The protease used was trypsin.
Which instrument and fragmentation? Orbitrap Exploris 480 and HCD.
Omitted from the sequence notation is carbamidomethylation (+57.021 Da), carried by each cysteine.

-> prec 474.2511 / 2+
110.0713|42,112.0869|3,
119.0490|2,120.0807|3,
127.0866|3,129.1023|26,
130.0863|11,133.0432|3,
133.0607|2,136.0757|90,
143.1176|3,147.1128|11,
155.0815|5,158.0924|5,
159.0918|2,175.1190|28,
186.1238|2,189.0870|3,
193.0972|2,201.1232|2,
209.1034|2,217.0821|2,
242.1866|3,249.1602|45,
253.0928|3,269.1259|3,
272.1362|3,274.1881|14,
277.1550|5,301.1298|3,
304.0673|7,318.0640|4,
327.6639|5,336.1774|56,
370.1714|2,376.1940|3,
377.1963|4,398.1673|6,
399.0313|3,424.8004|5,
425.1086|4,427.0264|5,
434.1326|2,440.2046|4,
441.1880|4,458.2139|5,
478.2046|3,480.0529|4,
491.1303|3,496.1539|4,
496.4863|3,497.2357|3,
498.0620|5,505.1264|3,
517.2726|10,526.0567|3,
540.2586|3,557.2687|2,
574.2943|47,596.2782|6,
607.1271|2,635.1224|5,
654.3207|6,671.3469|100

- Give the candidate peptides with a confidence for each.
  LYPGNEVR, 95%

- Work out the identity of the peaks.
  R-NH3 immonium 112.0869; internal PG-CO 127.0866; Y immonium 136.0757; internal PG 155.0815; y1-NH3 158.0924; y1 175.1190; a2 249.1602; internal PGN 269.1259; y2 274.1881; b2 277.1550; y6-NH3 2+ 327.6639; y6 2+ 336.1774; internal PGNE 398.1673; internal PGNEV 497.2357; y4 517.2726; y5-NH3 557.2687; y5 574.2943; y6-NH3 654.3207; y6 671.3469

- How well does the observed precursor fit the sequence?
  By calculation the m/z is 474.2509, which means an error of +0.4 ppm.

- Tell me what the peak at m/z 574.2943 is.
  That peak, m/z 574.2943, is y5: the last 5 residues (GNEVR), charge 1+.

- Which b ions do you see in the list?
  b2.